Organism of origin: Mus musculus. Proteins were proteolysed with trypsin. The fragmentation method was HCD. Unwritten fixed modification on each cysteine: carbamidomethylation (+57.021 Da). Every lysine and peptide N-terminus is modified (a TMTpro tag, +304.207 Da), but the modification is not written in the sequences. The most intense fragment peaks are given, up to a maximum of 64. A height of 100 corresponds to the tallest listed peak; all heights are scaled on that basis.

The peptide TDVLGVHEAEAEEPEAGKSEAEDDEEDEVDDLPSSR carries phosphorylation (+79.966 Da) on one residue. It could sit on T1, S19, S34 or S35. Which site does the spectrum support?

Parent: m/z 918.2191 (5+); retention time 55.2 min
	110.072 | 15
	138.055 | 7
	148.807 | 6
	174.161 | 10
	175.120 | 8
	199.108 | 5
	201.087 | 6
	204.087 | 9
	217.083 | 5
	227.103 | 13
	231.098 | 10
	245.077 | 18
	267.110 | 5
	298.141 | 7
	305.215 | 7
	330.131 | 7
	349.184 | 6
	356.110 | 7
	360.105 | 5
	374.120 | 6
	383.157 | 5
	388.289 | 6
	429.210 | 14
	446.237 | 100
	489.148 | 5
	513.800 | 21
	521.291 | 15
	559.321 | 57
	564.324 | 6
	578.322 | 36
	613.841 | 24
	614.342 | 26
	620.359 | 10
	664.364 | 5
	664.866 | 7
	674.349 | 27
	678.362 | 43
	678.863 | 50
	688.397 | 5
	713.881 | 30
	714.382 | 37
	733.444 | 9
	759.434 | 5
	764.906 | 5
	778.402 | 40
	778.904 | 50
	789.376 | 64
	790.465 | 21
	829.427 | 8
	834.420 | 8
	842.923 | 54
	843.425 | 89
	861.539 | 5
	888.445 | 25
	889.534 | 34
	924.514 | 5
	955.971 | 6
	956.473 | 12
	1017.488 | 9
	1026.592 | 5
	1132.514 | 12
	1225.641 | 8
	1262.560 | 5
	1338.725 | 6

It is on S19, making the peptide TDVLGVHEAEAEEPEAGKS[Phospho]EAEDDEEDEVDDLPSSR. S19, not S34, is consistent with y4 at 446.237, y5 at 559.321 and y7 at 789.376. A fit to y4 at 446.237, y5 at 559.321 and y7 at 789.376 is obtained with S19 and not with S35. b10++ at 678.362, b12++ at 778.402 and b13++ at 842.923: consistent with S19, not with T1.

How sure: almost certain, 99%
Labelled peaks: 446.237 -> y4; 843.425 -> b13++ isotope; 789.376 -> y7; 559.321 -> y5; 842.923 -> b13++; 778.904 -> b12++ isotope; 678.863 -> b10++ isotope; 678.362 -> b10++; 778.402 -> b12++; 714.382 -> b11++ isotope; 578.322 -> b8++; 889.534 -> b6; 713.881 -> b11++; 674.349 -> y6; 614.342 -> b9++ isotope; 888.445 -> y8; 613.841 -> b9++; 513.800 -> b7++; 790.465 -> b5; 245.077 -> int ED; 521.291 -> b2; 110.072 -> imm H; 429.210 -> y4-NH3; 227.103 -> int EP; 1132.514 -> y10; 956.473 -> b15++ isotope; 620.359 -> b3; 733.444 -> b4; 1017.488 -> y9; 175.120 -> y1; 298.141 -> int PEA; 330.131 -> int EAE; 305.215 -> intact tag; 356.110 -> int DEE-H2O; 349.184 -> y3; 955.971 -> b15++; 374.120 -> int DEE; 201.087 -> int EA; 217.083 -> int ED-CO; 199.108 -> int EP-CO; 1026.592 -> b7; 360.105 -> int EDD; 861.539 -> a6; 489.148 -> int EDDE; 267.110 -> int HE